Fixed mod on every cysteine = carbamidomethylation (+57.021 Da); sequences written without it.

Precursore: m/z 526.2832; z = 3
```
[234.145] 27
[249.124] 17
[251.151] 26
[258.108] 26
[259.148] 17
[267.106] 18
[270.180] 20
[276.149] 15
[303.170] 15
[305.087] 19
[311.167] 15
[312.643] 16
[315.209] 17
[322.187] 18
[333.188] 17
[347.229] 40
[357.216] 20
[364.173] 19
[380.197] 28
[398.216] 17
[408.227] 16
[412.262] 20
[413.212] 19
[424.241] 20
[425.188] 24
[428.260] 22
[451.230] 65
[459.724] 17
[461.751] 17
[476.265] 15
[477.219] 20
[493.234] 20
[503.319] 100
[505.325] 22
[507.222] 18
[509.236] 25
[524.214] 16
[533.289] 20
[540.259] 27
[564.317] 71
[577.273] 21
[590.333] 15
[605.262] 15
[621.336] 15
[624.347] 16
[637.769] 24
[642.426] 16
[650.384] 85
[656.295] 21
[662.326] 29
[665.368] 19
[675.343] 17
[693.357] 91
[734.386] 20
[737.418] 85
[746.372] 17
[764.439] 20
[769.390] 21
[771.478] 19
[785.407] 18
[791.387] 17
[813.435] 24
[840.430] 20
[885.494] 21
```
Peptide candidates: {"AIHELEFSFGVISK": 0.99}
Modifications: none
Formula: C74H113N17O21
Monoisotopic mass: 1575.8297 Da
Explained intensity: 42%
Measured neutral mass: 1575.828 Da
Order not shown by the fragments: A1-H3, G10-V11, S13-K14
Explained peaks:
```
[234.145] 27 y2
[249.124] 17 unknown
[251.151] 26 unknown
[258.108] 26 unknown
[259.148] 17 unknown
[267.106] 18 unknown
[270.180] 20 internal-GVI
[276.149] 15 unknown
[303.170] 15 unknown
[305.087] 19 unknown
[311.167] 15 unknown
[312.643] 16 unknown
[315.209] 17 unknown
[322.187] 18 b3
[333.188] 17 unknown
[347.229] 40 y3
[357.216] 20 internal-GVIS
[364.173] 19 unknown
[380.197] 28 unknown
[398.216] 17 unknown
[408.227] 16 unknown
[412.262] 20 unknown
[413.212] 19 unknown
[424.241] 20 unknown
[425.188] 24 unknown
[428.260] 22 unknown
[451.230] 65 b4
[459.724] 17 unknown
[461.751] 17 unknown
[476.265] 15 unknown
[477.219] 20 unknown
[493.234] 20 unknown
[503.319] 100 y5
[505.325] 22 unknown
[507.222] 18 unknown
[509.236] 25 internal-HELE
[524.214] 16 unknown
[533.289] 20 unknown
[540.259] 27 unknown
[564.317] 71 b5
[577.273] 21 unknown
[590.333] 15 unknown
[605.262] 15 unknown
[621.336] 15 unknown
[624.347] 16 unknown
[637.769] 24 unknown
[642.426] 16 unknown
[650.384] 85 y6
[656.295] 21 unknown
[662.326] 29 unknown
[665.368] 19 unknown
[675.343] 17 b6-H2O
[693.357] 91 b6
[734.386] 20 unknown
[737.418] 85 y7
[746.372] 17 unknown
[764.439] 20 unknown
[769.390] 21 unknown
[771.478] 19 unknown
[785.407] 18 unknown
[791.387] 17 unknown
[813.435] 24 unknown
[840.430] 20 b7
[885.494] 21 unknown
```

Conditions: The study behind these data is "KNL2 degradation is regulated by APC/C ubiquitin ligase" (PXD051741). organism=Arabidopsis thaliana. Conditions of this sample: extract: IgG bead affinity purification, in-gel tryptic digest. Protease for the digest: trypsin. The peptides were measured on maXis.